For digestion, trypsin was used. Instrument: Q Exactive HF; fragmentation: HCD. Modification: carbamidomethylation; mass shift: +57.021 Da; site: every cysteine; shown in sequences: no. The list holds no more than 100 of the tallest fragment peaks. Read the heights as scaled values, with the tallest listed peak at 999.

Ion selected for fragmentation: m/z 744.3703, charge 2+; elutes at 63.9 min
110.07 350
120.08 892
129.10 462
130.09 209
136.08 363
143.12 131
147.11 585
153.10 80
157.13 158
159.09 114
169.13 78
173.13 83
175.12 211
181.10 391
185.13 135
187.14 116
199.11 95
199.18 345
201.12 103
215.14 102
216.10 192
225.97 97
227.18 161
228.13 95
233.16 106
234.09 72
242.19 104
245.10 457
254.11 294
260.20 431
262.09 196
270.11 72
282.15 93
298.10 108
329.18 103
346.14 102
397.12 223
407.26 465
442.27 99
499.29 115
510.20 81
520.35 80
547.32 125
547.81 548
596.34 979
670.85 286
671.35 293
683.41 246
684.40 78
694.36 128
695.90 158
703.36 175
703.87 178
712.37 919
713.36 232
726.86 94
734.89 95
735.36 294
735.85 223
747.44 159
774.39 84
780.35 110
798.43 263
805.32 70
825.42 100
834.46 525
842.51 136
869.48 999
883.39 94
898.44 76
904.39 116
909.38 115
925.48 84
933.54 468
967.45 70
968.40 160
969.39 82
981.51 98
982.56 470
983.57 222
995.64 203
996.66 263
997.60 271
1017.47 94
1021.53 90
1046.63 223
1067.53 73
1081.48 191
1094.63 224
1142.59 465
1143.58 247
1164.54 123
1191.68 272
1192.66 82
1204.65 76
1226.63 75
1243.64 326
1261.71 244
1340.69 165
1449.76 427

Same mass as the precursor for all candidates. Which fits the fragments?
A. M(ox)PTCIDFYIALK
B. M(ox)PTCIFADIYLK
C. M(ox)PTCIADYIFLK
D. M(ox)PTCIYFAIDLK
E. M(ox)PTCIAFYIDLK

Selected: C, M(ox)PTCIADYIFLK.

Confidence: high
Fragment matches: 120.08 imm(F); 129.10 y1-H2O; 130.09 y1-NH3; 136.08 imm(Y); 147.11 y1; 181.10 b2-CH4SO; 242.19 y2-H2O; 245.10 b2; 260.20 y2; 282.15 b3-CH4SO; 346.14 b3; 407.26 y3; 520.35 y4; 670.85 y11++; 671.35 y11++ M+1; 683.41 y5; 712.37 precursor-CH4SO++; 735.36 precursor-H2O++; 735.85 precursor-NH3++; 798.43 y6; 805.32 b7; 869.48 y7; 904.39 b8-CH4SO; 968.40 b8; 982.56 y8; 1017.47 b9-CH4SO; 1081.48 b9; 1142.59 y9; 1164.54 b10-CH4SO; 1226.63 y10-NH3; 1243.64 y10; 1340.69 y11